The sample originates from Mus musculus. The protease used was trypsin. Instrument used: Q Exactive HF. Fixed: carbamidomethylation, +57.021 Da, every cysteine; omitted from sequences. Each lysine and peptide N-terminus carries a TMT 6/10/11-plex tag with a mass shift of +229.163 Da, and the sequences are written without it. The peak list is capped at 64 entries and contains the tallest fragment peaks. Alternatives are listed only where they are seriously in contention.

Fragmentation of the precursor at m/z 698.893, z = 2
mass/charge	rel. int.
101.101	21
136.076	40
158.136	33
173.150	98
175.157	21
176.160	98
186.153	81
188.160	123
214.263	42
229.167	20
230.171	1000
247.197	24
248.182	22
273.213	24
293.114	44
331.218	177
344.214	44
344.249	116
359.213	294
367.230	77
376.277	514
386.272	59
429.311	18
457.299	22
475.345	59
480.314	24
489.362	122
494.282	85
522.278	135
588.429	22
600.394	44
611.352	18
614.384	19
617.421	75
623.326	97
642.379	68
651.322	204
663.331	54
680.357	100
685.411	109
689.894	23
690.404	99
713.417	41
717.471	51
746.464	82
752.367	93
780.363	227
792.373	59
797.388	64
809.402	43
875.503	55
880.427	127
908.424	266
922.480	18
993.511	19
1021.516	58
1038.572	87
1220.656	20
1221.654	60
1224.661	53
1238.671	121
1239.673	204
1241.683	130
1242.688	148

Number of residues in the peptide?
It has 7 residues.

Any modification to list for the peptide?
Nope.

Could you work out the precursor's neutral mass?
1395.771 Da, the result of (m/z minus 1.00728) times 2.

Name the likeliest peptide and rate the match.
EYEEQIK - 98%

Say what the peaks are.
tag ion = 230.171 | y(1) = 376.277 | b(1) = 359.213 | b(5) = 908.424 | b(4) = 780.363 | b(3) = 651.322 | a(1) = 331.218 | b(2) = 522.278 | a(5) = 880.427 | y(2) = 489.362 | a(3) = 623.326 | a(4) = 752.367 | y(6) = 1038.572 | a(2) = 494.282 | y(4) = 746.464 | y(3) = 617.421 | b(6) = 1021.516 | y(5) = 875.503 | int(YE) = 293.114 | y(3)-17 = 600.394 | Imm-Y = 136.076 | a(6) = 993.511

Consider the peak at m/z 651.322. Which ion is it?
The ion b(3) accounts for m/z 651.322: the first 3 residues (EYE), charge 1+.

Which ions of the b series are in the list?
b1, b2, b3, b4, b5 and b6.